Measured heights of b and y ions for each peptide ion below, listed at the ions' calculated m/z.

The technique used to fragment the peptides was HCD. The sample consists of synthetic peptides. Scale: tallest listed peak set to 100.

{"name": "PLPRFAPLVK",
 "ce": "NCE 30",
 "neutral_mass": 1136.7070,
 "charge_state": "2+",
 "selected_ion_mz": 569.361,
 "peaks": {"147.113": [78, "y1"],"211.144": [22, "b2"],"246.181": [33, "y2"],"390.232": [33, "b7^2+"],"446.774": [22, "b8^2+"],"464.298": [22, "b4"],"682.404": [33, "b6"],"892.540": [100, "b8"],"927.577": [33, "y8"],"991.609": [56, "b9"]}}

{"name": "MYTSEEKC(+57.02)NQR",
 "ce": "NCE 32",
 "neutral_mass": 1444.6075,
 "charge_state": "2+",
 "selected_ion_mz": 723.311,
 "peaks": {"175.119": [19, "y1"],"295.111": [44, "b2"],"396.159": [27, "b3"],"417.220": [18, "y3"],"417.698": [13, "y6^2+"],"525.735": [27, "y8^2+"],"576.259": [100, "y9^2+"],"577.251": [70, "y4"],"657.791": [49, "y10^2+"],"705.346": [59, "y5"],"834.389": [48, "y6"],"963.431": [39, "y7"],"1050.463": [65, "y8"],"1151.511": [84, "y9"]}}

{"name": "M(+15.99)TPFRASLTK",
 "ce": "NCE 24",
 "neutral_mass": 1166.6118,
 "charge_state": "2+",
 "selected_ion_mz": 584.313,
 "peaks": {"147.113": [50, "y1"],"460.272": [50, "y8^2+"],"919.536": [100, "y8"],"1021.514": [50, "b9"]}}

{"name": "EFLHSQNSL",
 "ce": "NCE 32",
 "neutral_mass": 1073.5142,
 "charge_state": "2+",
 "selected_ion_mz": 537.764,
 "peaks": {"110.071": [100, "imm(H)"],"132.102": [73, "y1"],"219.134": [56, "y2"],"277.118": [20, "b2"],"472.217": [9, "b8^2+"],"527.261": [25, "b4"],"614.293": [26, "b5"],"685.326": [7, "y6"],"742.352": [23, "b6"],"798.410": [6, "y7"],"856.395": [32, "b7"],"943.427": [18, "b8"]}}

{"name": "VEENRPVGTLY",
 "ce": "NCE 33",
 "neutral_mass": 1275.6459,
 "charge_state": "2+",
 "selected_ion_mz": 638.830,
 "peaks": {"182.081": [68, "y1"],"229.118": [47, "b2"],"295.165": [37, "y2"],"314.656": [4, "b5^2+"],"358.161": [4, "b3"],"412.717": [4, "b7^2+"],"441.227": [4, "b8^2+"],"491.751": [10, "b9^2+"],"628.305": [29, "b5"],"649.356": [7, "y6"],"725.358": [4, "b6"],"805.457": [7, "y7"],"824.426": [24, "b7"],"881.448": [26, "b8"],"919.500": [28, "y8"],"982.495": [100, "b9"],"1048.542": [65, "y9"],"1095.579": [31, "b10"],"1177.585": [17, "y10"]}}

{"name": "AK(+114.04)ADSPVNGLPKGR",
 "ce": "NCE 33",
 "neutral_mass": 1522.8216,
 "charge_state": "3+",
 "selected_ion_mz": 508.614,
 "peaks": {"175.119": [11, "y1"],"229.148": [14, "y4^2+"],"232.140": [5, "y2"],"285.690": [2, "y5^2+"],"314.182": [10, "b2"],"342.669": [6, "b6^2+"],"360.235": [3, "y3"],"371.222": [9, "y7^2+"],"385.219": [4, "b3"],"420.756": [3, "y8^2+"],"457.288": [100, "y4"],"469.283": [38, "y9^2+"],"477.736": [4, "b9^2+"],"500.246": [4, "b4"],"512.799": [24, "y10^2+"],"587.278": [31, "b5"],"605.831": [37, "y12^2+"],"627.394": [30, "y6"],"684.331": [6, "b6"],"741.437": [59, "y7"],"783.400": [7, "b7"],"840.505": [10, "y8"],"937.558": [9, "y9"],"954.464": [8, "b9"]}}

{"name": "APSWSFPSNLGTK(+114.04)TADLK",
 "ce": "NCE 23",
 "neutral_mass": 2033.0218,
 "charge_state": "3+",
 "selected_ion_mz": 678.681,
 "peaks": {"147.113": [16, "y1"],"169.097": [27, "b2"],"256.129": [18, "b3"],"260.197": [98, "y2"],"375.224": [10, "y3"],"395.227": [5, "y6^2+"],"442.208": [22, "b4"],"445.751": [16, "y7^2+"],"446.261": [14, "y4"],"474.261": [34, "y8^2+"],"529.241": [12, "b5"],"530.803": [19, "y9^2+"],"547.309": [29, "y5"],"587.825": [6, "y10^2+"],"676.309": [43, "b6"],"679.867": [100, "y12^2+"],"744.367": [11, "b13^2+"],"753.402": [46, "y13^2+"],"789.446": [20, "y6"],"794.891": [4, "b14^2+"],"796.918": [76, "y14^2+"],"830.410": [2, "b15^2+"],"860.394": [10, "b8"],"887.923": [76, "b16^2+"],"889.957": [30, "y15^2+"],"933.473": [75, "y16^2+"],"944.465": [4, "b17^2+"],"947.516": [89, "y8"],"974.437": [48, "b9"],"982.000": [5, "y17^2+"],"1060.600": [10, "y9"],"1087.521": [14, "b10"],"1144.542": [4, "b11"],"1245.590": [4, "b12"],"1261.675": [3, "y11"],"1358.727": [9, "y12"]}}

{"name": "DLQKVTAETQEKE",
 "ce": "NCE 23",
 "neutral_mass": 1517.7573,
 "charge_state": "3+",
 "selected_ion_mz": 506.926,
 "peaks": {"148.060": [51, "y1"],"229.118": [51, "b2"],"267.132": [6, "y4^2+"],"276.155": [12, "y2"],"317.656": [30, "y5^2+"],"343.198": [17, "b6^2+"],"357.177": [8, "b3"],"378.716": [6, "b7^2+"],"382.177": [7, "y6^2+"],"405.198": [19, "y3"],"417.696": [6, "y7^2+"],"443.237": [17, "b8^2+"],"468.219": [8, "y8^2+"],"485.272": [6, "b4"],"493.761": [8, "b9^2+"],"533.257": [24, "y4"],"581.801": [29, "y10^2+"],"584.340": [17, "b5"],"634.304": [60, "y5"],"645.830": [100, "y11^2+"],"685.388": [20, "b6"],"756.425": [18, "b7"],"763.347": [29, "y6"],"834.384": [17, "y7"],"885.468": [14, "b8"],"935.432": [8, "y8"]}}

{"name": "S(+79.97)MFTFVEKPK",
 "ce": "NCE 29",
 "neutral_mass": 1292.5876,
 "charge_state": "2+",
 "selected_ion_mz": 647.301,
 "peaks": {"147.113": [21, "y1"],"244.166": [29, "y2"],"299.046": [9, "b2"],"372.261": [17, "y3"],"424.747": [3, "y7^2+"],"446.115": [16, "b3"],"498.282": [22, "y8^2+"],"501.303": [21, "y4"],"547.162": [4, "b4"],"563.802": [7, "y9^2+"],"600.372": [32, "y5"],"747.440": [51, "y6"],"848.488": [100, "y7"],"995.556": [26, "y8"]}}